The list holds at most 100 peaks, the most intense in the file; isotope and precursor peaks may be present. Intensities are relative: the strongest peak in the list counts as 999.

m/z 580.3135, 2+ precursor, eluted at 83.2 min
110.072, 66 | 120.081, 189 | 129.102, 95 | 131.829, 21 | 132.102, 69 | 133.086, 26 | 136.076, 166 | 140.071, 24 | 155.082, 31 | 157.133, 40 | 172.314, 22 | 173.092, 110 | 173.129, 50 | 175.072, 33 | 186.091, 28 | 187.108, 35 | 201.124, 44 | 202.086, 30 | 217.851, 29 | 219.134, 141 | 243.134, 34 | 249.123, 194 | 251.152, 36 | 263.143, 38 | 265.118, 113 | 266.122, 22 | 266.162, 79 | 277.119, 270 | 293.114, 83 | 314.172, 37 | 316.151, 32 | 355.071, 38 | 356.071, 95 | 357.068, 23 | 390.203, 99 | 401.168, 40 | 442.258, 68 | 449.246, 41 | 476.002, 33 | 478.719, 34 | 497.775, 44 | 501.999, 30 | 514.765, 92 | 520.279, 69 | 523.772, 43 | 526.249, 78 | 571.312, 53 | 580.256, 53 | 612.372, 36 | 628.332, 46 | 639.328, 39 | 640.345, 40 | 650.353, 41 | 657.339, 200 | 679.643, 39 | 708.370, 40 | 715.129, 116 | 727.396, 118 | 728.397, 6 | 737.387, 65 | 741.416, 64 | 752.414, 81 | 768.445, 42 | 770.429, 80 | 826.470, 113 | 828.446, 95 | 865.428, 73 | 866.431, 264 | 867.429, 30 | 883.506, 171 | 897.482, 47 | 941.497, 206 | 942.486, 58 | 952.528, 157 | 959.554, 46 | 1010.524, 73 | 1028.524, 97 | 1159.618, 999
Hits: {"FELLHKEML": "secure, 99%"}
Elemental formula: C54H86N12O14S | Monoisotopic mass: 1158.6107 Da | Precursor error: +1.5 ppm | Share of listed intensity explained: 47% | Cleavages seen: 7 of 8 | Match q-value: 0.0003 | Source protein: DNA damage-binding protein 1 (DDB1, Q16531) | Protein's organism: Homo sapiens | Measured neutral mass: 1158.612 Da
Ion assignments: 110.072 immonium H; 120.081 immonium F; 132.102 y1; 249.123 a2; 263.143 y2; 277.119 b2; 390.203 b3; 442.258 y7++; 449.246 b7++; 497.775 y8-H2O++; 514.765 b8++; 520.279 y4; 571.312 p-H2O++; 639.328 y5-H2O; 640.345 b5; 657.339 y5; 752.414 y6-H2O; 768.445 b6; 770.429 y6; 883.506 y7; 897.482 b7; 1028.524 b8; 1159.618 p

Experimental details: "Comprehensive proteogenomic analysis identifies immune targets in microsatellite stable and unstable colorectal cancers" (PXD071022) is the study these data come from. This one is from Homo sapiens. Sample conditions: material: primary tumor tissue (colon); clinical group: colorectal adenocarcinoma; extract: HLA class I peptides (W6/32 immunoprecipitation). Proteolytic digestion was not part of the sample preparation. The measurements were made on Orbitrap Ascend.